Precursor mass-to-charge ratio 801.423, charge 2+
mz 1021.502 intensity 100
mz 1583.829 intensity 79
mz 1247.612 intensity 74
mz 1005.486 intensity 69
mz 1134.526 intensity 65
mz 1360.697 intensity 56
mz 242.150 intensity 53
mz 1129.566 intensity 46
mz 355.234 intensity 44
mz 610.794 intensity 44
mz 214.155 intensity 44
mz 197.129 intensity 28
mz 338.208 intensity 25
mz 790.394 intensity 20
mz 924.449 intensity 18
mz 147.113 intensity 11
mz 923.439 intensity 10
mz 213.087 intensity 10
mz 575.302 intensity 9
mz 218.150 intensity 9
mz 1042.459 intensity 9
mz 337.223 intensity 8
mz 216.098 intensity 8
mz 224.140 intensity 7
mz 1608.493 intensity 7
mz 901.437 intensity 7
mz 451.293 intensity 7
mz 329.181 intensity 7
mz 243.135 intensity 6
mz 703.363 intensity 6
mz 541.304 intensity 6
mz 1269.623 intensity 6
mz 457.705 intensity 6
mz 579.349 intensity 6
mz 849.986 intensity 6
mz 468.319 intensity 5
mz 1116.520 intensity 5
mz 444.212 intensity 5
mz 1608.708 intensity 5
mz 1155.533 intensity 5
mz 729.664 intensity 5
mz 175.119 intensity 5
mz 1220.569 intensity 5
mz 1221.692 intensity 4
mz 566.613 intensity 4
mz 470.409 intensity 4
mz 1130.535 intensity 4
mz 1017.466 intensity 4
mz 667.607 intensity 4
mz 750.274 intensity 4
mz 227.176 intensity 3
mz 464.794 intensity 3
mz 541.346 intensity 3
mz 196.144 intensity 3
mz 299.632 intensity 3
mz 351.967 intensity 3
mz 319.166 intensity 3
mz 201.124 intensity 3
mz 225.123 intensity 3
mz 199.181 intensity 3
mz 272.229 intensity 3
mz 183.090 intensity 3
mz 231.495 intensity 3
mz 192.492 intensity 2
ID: QLLLESQSQLDEAK - 0.99
Mods: none | Chemical formula: C68H116N18O26 | Cleavages seen: 9 of 13 | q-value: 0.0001
Peak annotations:
147.11: y1
199.18: internal LL-CO
201.12: y2-NH3
214.16: a2
216.10: internal SQ
218.15: y2
224.14: b2-H2O
225.12: b2-NH3
227.18: internal LL
242.15: b2
243.14: internal LE
329.18: y3-H2O
337.22: b3-H2O
338.21: b3-NH3
355.23: b3
444.21: y4-H2O
451.29: b4-NH3
468.32: b4
575.30: y5
579.35: b5-H2O
703.36: y6
790.39: y7
1005.49: y9
1116.52: y10-H2O
1134.53: y10
1247.61: y11
1360.70: y12

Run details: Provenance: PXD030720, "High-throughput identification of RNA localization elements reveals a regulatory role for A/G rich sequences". The sample derives from Mus musculus. The digestion used trypsin. For these measurements the instrument was Q Exactive HF. Fragments with a clear isotope pattern were recalculated as singly charged ions.